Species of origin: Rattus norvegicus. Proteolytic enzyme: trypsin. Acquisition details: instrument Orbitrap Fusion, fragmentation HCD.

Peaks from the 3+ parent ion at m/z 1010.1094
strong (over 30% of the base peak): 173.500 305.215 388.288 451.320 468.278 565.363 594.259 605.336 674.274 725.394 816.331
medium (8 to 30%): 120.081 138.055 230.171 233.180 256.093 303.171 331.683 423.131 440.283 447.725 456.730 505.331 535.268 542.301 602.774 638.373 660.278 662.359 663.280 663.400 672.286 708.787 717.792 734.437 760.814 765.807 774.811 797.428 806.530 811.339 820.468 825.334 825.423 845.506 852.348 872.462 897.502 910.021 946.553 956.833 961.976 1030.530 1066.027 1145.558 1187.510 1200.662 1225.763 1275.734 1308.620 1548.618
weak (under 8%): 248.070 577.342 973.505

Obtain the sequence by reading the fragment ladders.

Precursor at m/z 1010.1094 and 3+, hence neutral mass 3027.306 Da.

Reading from the C-terminal end, the y series starts at water plus a proton (19.018):
y1 451.320: +432.302 = K(+304.21)
y2 565.363: +114.043 = N
y3 725.394: +160.031 = C(+57.02)
y4 872.462: +147.068 = F
y5 973.505: +101.043 = T
y6 1030.530: +57.025 = G
y7 1145.558: +115.028 = D
y8 1308.620: +163.062 = Y
Remainder from the last y ion to MH+: 1719.69 = a gap of unknown composition

b series, N-terminal residue first, counted from a proton (1.007):
b1 468.278: +467.271 = Y with the terminal +304.21
b2 605.336: +137.058 = H
b3 662.359: +57.023 = G
b4 825.423: +163.064 = Y
b ion 1187.510: +362.087 = a gap of unknown composition
b ion 1548.618: +361.108 = a gap of unknown composition

Joining the ladders at b 1548.618 and y 1308.620: 172.08 = a mass that would fit A + T

Together the steps give (tmtpro)-YHGY<gap 362.087><gap 361.108><gap 172.08>YDGTFC(cam)NK(tmtpro), with each open stretch written as its mass.

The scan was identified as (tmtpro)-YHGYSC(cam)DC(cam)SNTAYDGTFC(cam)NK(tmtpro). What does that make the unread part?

The gap of 362.087 is SC(cam)D, calculated 362.090.
The gap of 361.108 is C(cam)SN, calculated 361.106.
The gap of 172.08 is TA, calculated 172.085.
Calculated mass 3027.308 Da; observed 3027.306 Da.

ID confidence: firm
Identified fragments: 451.32: y1; 565.36: y2; 725.39: y3; 872.46: y4; 973.51: y5; 1030.53: y6; 1145.56: y7; 1308.62: y8; 468.28: b1; 605.34: b2; 303.17: b2 2+; 662.36: b3; 331.68: b3 2+; 825.42: b4; 456.73: b5 2+; 1187.51: b7; 594.26: b7 2+; 674.27: b8 2+; 717.79: b9 2+; 1548.62: b10; 774.81: b10 2+; 825.33: b11 2+; 447.73: b5-H2O 2+; 708.79: b9-H2O 2+; 765.81: b10-H2O 2+; 816.33: b11-H2O 2+; 852.35: b12-NH3 2+; 440.28: a1; 577.34: a2; 797.43: a4; 248.07: internal-SC(cam); 120.08: immonium F; 305.22: tag ion